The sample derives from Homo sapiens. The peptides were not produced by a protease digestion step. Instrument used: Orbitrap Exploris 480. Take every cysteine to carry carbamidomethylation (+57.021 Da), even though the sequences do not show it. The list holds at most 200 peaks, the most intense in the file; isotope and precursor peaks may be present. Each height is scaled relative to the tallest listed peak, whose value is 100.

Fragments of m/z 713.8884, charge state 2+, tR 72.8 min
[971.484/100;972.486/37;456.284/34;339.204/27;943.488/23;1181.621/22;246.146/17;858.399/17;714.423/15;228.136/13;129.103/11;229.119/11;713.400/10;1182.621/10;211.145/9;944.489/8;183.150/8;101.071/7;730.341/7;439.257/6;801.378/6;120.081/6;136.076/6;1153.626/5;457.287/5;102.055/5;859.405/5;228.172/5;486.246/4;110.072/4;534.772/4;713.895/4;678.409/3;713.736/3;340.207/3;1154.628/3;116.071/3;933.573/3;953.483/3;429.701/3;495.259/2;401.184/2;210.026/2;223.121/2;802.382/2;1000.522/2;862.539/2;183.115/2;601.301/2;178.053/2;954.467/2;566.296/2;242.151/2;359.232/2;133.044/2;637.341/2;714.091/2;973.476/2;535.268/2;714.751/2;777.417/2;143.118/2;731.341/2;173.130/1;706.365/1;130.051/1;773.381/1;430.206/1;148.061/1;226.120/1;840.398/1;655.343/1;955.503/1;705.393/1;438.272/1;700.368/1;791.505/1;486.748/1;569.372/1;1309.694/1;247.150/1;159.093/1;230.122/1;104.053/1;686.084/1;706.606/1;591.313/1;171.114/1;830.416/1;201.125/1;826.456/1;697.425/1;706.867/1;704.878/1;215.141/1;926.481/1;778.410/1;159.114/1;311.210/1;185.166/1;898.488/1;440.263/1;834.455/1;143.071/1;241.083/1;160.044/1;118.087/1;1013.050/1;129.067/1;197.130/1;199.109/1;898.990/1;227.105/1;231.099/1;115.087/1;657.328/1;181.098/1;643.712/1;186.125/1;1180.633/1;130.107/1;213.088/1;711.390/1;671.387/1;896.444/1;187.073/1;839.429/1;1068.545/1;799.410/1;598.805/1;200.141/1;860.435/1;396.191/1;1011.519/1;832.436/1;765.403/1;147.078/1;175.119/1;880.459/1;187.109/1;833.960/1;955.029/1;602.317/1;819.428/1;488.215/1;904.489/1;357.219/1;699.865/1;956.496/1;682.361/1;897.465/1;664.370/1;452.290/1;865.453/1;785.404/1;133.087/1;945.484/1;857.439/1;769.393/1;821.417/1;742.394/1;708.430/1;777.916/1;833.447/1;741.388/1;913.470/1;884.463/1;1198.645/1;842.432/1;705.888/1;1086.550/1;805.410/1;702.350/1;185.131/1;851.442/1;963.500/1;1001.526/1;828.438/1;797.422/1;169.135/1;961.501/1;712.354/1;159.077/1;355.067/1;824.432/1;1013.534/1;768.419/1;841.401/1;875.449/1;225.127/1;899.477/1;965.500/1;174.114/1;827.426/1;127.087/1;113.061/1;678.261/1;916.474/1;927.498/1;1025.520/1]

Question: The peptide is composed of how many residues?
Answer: It has 13 residues.

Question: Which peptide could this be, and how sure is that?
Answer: REDSLEAGLPLQV
Conf.: high, 90%

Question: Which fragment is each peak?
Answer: immonium Q 101.07, immonium E 102.06, y1 118.09, AG internal 129.07, GL-CO internal 143.12, GL internal 171.11, SL-CO internal 173.13, SL-H2O internal 183.12, LP-CO internal 183.15, SL internal 201.13, LP internal 211.15, y2-H2O 228.14, y2-NH3 229.12, y2-NH3 iso1 230.12, LQ internal 242.15, y2 246.15, y2 iso1 247.15, PLQ internal 339.20, PLQ internal iso1 340.21, y3 359.23, b3 401.18, b8^2+ 429.70, b8^2+ iso1 430.21, y4-H2O 438.27, y4-NH3 439.26, y4-NH3 iso1 440.26, LPLQ internal 452.29, y4 456.28, y4 iso1 457.29, b9^2+ 486.25, b9^2+ iso1 486.75, b4 488.22, b10^2+ 534.77, y5 569.37, b11^2+ 591.31, b5 601.30, b12^2+ 655.34, y7 697.43, a6 702.35, precursor-H2O^2+ 704.88, b6 730.34, b6 iso1 731.34, a7 773.38, b7 801.38, b7 iso1 802.38, b8-H2O 840.40, b8-H2O iso1 841.40, b8 858.40, b8 iso1 859.41, a9 943.49, a9 iso1 944.49, a9 iso2 945.48, b9-H2O 953.48, b9-NH3 954.47, b9 971.48, b9 iso1 972.49, b10 1068.55, a11 1153.63, a11 iso1 1154.63, b11 1181.62, b11 iso1 1182.62, b12 1309.69

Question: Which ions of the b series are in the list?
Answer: b3, b4, b5, b6, b7, b8, b9, b10, b11 and b12.

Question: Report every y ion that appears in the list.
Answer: y1, y2, y3, y4, y5 and y7.

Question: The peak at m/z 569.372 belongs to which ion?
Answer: That peak, m/z 569.372, is y5: the last 5 residues (LPLQV), charge 1+.

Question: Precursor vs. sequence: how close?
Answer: The calculated m/z is 713.8805, so the error is +11.1 ppm.